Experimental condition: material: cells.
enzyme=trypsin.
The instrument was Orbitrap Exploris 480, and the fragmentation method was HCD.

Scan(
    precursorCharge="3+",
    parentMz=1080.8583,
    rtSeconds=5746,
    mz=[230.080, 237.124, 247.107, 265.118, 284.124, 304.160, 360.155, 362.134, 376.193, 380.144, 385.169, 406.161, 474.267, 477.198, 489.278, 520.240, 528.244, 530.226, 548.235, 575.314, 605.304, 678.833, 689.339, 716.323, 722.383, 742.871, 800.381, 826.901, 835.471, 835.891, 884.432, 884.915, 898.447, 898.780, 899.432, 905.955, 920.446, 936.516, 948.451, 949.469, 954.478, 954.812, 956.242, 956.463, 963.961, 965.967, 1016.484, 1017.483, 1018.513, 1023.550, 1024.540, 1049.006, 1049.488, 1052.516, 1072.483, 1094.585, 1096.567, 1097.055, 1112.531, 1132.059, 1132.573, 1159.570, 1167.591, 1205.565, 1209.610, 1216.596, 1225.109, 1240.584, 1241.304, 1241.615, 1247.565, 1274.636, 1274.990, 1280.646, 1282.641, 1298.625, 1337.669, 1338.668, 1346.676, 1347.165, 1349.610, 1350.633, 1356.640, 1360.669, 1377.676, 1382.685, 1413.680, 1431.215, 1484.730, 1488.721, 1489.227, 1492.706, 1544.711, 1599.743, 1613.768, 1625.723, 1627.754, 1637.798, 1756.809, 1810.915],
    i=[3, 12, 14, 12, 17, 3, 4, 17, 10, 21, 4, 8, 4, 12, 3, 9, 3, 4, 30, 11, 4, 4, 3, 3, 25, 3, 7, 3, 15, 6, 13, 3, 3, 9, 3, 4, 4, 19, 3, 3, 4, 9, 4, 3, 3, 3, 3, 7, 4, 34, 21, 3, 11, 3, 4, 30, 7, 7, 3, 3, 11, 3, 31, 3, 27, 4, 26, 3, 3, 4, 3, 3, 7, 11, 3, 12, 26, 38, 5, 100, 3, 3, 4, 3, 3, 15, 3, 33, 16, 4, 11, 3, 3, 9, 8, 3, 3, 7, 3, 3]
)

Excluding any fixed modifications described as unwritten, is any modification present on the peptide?
Reportable modification: yes; deamidation on N8.

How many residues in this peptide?
30 residues.

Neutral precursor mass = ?
With 1.00728 as the proton mass, (m/z − 1.00728) × 3 = 3239.553 Da.

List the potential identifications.
YTDPAPFN(deam)AARPEPVEFGADASTLFTGIER
Estimated probability: 0.98
Alternatives: none in contention

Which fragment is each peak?
237.124 -> a2+ | 247.107 -> b2-H2O+ | 265.118 -> b2+ | 284.124 -> int DPA | 304.160 -> y2+ | 360.155 -> int PFN(deam) | 362.134 -> b3-H2O+ | 380.144 -> b3+ | 385.169 -> int TDPA | 474.267 -> y4+ | 477.198 -> b4+ | 520.240 -> a5+ | 528.244 -> int PAPFN(deam) | 530.226 -> b5-H2O+ | 548.235 -> b5+ | 575.314 -> y5+ | 605.304 -> y11++ | 716.323 -> b13++ | 722.383 -> y6+ | 742.871 -> y14++ | 835.471 -> y7+ | 936.516 -> y8+ | 954.478 -> y27+++ | 954.812 -> y27+++ iso1 | 1016.484 -> b19++ | 1018.513 -> y19++ | 1023.550 -> y9+ | 1094.585 -> y10+ | 1096.567 -> y20++ | 1132.059 -> y21++ | 1167.591 -> y22++ | 1205.565 -> b11+ | 1209.610 -> y11+ | 1216.596 -> y23-NH3++ | 1225.109 -> y23++ | 1280.646 -> y12+ | 1298.625 -> y24++ | 1337.669 -> y13+ | 1338.668 -> y25-NH3++ | 1347.165 -> y25++ | 1382.685 -> y26++ | 1431.215 -> y27++ | 1484.730 -> y14+ | 1488.721 -> y28++ | 1489.227 -> y28++ iso1 | 1613.768 -> y15+ | 1627.754 -> b15+ | 1756.809 -> b16+